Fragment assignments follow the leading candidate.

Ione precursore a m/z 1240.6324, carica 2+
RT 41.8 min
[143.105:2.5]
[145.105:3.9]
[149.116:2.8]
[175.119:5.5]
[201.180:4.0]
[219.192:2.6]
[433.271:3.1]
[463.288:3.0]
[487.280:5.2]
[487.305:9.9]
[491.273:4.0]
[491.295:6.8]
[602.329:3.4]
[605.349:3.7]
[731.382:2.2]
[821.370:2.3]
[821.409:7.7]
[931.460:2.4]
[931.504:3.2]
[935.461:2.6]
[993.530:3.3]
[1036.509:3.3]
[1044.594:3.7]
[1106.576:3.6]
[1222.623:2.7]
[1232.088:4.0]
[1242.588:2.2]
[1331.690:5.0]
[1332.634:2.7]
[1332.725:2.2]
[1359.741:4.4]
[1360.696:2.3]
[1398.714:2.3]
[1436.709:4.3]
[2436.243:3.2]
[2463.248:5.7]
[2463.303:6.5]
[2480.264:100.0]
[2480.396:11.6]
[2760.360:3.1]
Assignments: y1 +R = 175.119 | y4 +QLA = 487.305 | y5 +D = 602.329 | y6 +E = 731.382 | y8 +TV = 931.504 | y12 = 1331.690 | b1 +[iTRAQ8plex]-W = 491.295 | b2 +N = 605.349 | b4 +TD = 821.409 | b5 +N = 935.461 | b6 +T = 1036.509 | b10 = 1436.709 | parent = 2480.264
Possible sequences: {"[iTRAQ8plex]-WNTDNTLGTEITVEDQLAR": "confident"}
Mass error: +0.2 ppm
Matched intensity: 61%
Cleavages seen: 12 of 18
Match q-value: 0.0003
From protein: Non-selective voltage-gated ion channel VDAC1 (VDAC2, A0ABI8A0Q6)
Protein positions: 151-169
Species: Felis catus
Order not shown by the fragments: T3-D4, G8-E10, T12-V13, Q16-A18

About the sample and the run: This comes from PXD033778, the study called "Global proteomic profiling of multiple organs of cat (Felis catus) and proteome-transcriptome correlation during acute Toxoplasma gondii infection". Species of origin: Felis catus. Conditions of this sample: time: 7 days post-infection. Enzyme: trypsin. Spectra were acquired on TripleTOF 5600.